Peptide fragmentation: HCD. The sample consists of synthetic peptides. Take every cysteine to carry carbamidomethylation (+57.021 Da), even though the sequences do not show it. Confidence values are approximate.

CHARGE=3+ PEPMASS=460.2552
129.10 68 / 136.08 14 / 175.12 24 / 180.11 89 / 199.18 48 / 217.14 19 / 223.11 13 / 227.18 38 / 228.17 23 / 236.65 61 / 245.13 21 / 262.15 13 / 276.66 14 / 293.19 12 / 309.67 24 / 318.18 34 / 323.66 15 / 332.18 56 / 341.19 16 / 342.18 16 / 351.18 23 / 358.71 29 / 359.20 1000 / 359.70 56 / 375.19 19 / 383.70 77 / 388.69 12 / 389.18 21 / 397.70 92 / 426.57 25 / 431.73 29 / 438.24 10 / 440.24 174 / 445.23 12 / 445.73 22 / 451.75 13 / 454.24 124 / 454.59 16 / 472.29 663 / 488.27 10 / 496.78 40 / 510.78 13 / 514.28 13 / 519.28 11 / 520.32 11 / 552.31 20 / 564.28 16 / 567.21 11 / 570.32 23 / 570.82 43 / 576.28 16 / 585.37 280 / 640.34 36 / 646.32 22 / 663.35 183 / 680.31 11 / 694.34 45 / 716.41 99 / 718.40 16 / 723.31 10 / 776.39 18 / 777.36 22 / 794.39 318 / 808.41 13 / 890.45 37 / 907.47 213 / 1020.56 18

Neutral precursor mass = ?
That works out to 1377.744 Da: (m/z − 1.00728) × 3.

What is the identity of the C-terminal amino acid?
It is arginine (R).

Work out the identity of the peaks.
175.12 (y1 +R); 262.15 (y2 +S); 359.20 (y3 +P); 180.11 (y3^2); 472.29 (y4 +I); 236.65 (y4^2); 585.37 (y5 +I); 293.19 (y5^2); 716.41 (y6 +M); 358.71 (y6^2); 640.34 (y11^2); 228.17 (b2 +VK); 663.35 (b6); 332.18 (b6^2); 794.39 (b7 +M); 397.70 (b7^2); 907.47 (b8 +I); 454.24 (b8^2); 1020.56 (b9 +I); 510.78 (b9^2); 341.19 (y3-H2O); 342.18 (y3-NH3); 646.32 (b6-NH3); 323.66 (b6-NH3^2); 777.36 (b7-NH3); 388.69 (b7-H2O^2); 389.18 (b7-NH3^2); 890.45 (b8-NH3); 445.23 (b8-H2O^2); 445.73 (b8-NH3^2); 199.18 (II-CO internal); 217.14 (MI-CO internal); 227.18 (II internal); 245.13 (MI internal); 136.08 (Y immonium)

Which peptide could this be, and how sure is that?
VKSYGQMIIPSR
Posterior probability: 99%

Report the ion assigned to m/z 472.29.
The ion y4 gives the peak at m/z 472.29; it corresponds to the last 4 residues (IPSR), charge 1+.

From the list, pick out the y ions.
y1, y2, y3, y4, y5, y6 and y11.